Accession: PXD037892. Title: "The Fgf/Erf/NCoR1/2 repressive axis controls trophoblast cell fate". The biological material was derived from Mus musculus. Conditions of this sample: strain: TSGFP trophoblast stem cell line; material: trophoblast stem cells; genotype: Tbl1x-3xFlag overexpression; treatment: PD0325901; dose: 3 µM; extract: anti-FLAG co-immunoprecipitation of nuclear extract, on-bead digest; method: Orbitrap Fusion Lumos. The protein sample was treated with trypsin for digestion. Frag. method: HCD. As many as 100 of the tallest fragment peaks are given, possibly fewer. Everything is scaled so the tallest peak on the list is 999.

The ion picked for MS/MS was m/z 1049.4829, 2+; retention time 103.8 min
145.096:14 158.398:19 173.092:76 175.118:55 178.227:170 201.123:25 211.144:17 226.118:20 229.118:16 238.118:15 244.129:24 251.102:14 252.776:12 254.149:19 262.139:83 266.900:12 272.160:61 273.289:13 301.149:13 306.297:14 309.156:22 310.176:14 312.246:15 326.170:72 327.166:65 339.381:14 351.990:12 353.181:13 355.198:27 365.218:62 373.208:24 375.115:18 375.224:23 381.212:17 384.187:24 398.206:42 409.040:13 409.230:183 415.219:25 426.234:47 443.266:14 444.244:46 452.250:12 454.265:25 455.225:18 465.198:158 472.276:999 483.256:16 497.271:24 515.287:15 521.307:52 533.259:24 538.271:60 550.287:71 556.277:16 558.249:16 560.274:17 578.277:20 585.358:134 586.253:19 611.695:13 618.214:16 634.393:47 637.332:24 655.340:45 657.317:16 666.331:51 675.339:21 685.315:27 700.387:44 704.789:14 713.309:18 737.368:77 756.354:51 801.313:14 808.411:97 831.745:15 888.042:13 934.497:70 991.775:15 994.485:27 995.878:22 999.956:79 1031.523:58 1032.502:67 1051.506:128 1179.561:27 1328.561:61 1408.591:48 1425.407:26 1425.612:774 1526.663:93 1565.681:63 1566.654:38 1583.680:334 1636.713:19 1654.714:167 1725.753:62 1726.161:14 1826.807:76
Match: TAVTAAGTPC(mmts)QGWAAQEPHR 99%
Modified residues: methylthio (MMTS) blocking on C10
Chemical formula: C88H136N28O28S2
Calculated monoisotopic mass: 2096.9520 Da
Cleavages seen: 17 of 19
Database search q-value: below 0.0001
Protein's organism: Mus musculus
Observed mass: 2096.951 Da
Order not shown by the fragments: T1-A2, P18-H19
Marked peaks: 175.12 = y1, 409.23 = y3, 538.27 = y4, 666.33 = y5, 737.37 = y6, 808.41 = y7, 994.49 = y8, 1051.51 = y9, 1179.56 = y10, 1328.56 = y11, 1425.61 = y12, 713.31 = y12++, 1526.66 = y13, 1583.68 = y14, 1654.71 = y15, 1725.75 = y16, 1826.81 = y17, 173.09 = b2, 272.16 = b3, 373.21 = b4, 444.24 = b5, 1408.59 = y12-NH3, 704.79 = y12-NH3++, 1565.68 = y14-H2O, 1566.65 = y14-NH3, 1636.71 = y15-H2O, 254.15 = b3-H2O, 355.20 = b4-H2O, 426.23 = b5-H2O, 497.27 = b6-H2O, 655.34 = b8-H2O, 145.10 = a2, 201.12 = internal-VT, 226.12 = internal-TAA-H2O, 244.13 = internal-TAA, 301.15 = internal-TAAG, 327.17 = internal-AGTP, 375.12 = internal-PC(mmts)Q, 618.21 = internal-PC(mmts)QGW